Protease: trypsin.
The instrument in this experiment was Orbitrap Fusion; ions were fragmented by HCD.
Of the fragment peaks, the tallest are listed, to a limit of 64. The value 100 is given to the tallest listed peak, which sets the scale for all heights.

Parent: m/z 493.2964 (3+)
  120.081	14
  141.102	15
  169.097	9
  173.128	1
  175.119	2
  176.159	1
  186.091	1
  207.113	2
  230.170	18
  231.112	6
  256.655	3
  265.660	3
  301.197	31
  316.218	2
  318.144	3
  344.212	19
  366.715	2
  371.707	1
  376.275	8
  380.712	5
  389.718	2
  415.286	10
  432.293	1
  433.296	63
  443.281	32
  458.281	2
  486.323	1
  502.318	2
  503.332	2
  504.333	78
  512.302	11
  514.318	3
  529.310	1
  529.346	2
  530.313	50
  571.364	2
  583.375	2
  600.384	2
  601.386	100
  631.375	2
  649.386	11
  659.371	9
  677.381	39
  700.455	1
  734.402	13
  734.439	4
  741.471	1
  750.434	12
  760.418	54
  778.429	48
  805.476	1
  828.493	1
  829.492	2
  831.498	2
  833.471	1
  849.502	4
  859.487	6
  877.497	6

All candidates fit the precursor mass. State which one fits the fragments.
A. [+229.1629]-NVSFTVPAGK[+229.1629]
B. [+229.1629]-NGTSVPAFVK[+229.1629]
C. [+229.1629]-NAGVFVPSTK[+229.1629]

A fits best. b and y ions matched to peaks: 12 for A, 2 for B and 2 for C.

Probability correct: 99%
Identified fragments:
- y4, 601.386
- y3, 504.333
- y2, 433.296
- b5-H2O, 760.418
- b3, 530.313
- b5, 778.429
- b4, 677.381
- b2, 443.281
- y4^2, 301.197
- b1, 344.212
- cleaved tag, 230.170
- int. PA-CO, 141.102
- immonium F, 120.081
- a5, 750.434
- a4, 649.386
- b3-H2O, 512.302
- a2, 415.286
- b4-H2O, 659.371
- int. PA, 169.097
- y1, 376.275
- b6-H2O, 859.487
- b6, 877.497
- a6, 849.502
- a3, 502.318
- a1, 316.218
- y4-H2O, 583.375
- y3-H2O, 486.323
- y5, 700.455